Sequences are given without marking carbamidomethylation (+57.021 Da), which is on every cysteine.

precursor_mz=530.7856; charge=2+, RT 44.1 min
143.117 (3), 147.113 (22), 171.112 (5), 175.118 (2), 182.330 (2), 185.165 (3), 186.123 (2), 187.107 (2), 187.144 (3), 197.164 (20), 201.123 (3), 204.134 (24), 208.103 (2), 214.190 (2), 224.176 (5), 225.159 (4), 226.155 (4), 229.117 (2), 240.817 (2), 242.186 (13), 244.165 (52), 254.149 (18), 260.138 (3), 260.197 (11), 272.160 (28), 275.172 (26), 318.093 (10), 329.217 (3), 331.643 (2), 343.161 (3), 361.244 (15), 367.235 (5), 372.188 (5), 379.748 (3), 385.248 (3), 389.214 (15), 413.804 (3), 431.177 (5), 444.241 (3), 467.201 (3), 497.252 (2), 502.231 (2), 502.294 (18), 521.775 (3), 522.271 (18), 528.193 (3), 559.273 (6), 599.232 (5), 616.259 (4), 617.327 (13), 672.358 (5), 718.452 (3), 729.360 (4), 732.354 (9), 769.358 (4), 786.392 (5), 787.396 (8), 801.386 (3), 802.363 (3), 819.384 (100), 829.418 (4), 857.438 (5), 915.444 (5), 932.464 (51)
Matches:
#1 KLSDDLNAGK 0.99
Modifications: none
Monoisotopic mass: 1059.5560 Da
Error: +0.6 ppm
Intensity explained: 63%
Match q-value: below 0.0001
Species: Bdellovibrio bacteriovorus
Precursor neutral mass: 1059.557 Da
Stretches of unproven order: none
Identified fragments: y1 at 147.113 | y2-H2O at 186.123 | y2-NH3 at 187.107 | internal LS at 201.123 | y2 at 204.134 | a2 at 214.190 | b2-H2O at 224.176 | b2-NH3 at 225.159 | internal DL at 229.117 | b2 at 242.186 | y3 at 275.172 | internal SDD at 318.093 | b3 at 329.217 | internal DLN at 343.161 | y4-NH3 at 372.188 | y4 at 389.214 | internal LSDD at 431.177 | b4 at 444.241 | y5 at 502.294 | precursor-H2O^2 at 521.775 | precursor-NH3^2 at 522.271 | b5 at 559.273 | y6 at 617.327 | b6 at 672.358 | y7 at 732.354 | b7 at 786.392 | y8-H2O at 801.386 | y8-NH3 at 802.363 | y8 at 819.384 | b8 at 857.438 | y9-NH3 at 915.444 | y9 at 932.464

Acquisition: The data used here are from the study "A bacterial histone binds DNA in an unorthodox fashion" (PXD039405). Conditions of this sample: organism: Bdellovibrio bacteriovorus; material: cells; extract: whole cell extract; method: Q Exactive, HCD, 120 min gradient. Peptides were produced with trypsin as the protease. Acquired with HCD fragmentation.